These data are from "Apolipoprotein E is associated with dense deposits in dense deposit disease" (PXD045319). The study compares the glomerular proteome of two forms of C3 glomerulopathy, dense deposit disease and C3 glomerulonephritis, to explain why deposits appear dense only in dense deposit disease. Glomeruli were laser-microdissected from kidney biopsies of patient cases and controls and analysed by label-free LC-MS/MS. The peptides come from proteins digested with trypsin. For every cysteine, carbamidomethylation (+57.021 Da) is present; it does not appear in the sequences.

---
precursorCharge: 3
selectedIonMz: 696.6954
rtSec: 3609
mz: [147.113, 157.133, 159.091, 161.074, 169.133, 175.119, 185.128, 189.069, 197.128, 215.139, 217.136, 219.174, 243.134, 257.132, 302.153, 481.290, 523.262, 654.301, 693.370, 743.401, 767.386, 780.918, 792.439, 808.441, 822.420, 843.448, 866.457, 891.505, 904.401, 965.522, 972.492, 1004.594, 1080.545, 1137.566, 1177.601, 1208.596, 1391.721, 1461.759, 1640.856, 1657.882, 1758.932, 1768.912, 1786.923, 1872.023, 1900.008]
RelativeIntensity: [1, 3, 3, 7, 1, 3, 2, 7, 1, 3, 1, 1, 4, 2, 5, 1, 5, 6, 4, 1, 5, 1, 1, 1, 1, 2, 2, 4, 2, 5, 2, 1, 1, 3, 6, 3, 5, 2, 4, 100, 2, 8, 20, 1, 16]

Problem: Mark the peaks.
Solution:
- y1, 175.119
- y5, 523.262
- y6, 654.301
- y7, 767.386
- y8, 866.457
- y9, 965.522
- y10, 1080.545
- y11, 1177.601
- y13, 1461.759
- y14^2, 780.918
- y15, 1657.882
- y16, 1786.923
- y17, 1900.008
- b2, 189.069
- b3, 302.153
- y15-NH3, 1640.856
- y16-H2O, 1768.912
- a2, 161.074
- int. PV-CO, 169.133
- int. PV, 197.128
- int. LE-CO, 215.139
- int. LE, 243.134
- int. PVQR, 481.290
- int. PVQRPD, 693.370

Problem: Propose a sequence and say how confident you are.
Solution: GMLEPVQRPDVVLMGAGYR
Confidence: firm, 99%
Alternatives: nothing close

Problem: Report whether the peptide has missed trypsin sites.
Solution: No missed sites.

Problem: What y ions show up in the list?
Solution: y1, y5, y6, y7, y8, y9, y10, y11, y13, y14, y15, y16 and y17.

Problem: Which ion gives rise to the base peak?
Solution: mz=1657.882; ion=y15; description=the last 15 residues (PVQRPDVVLMGAGYR), charge 1+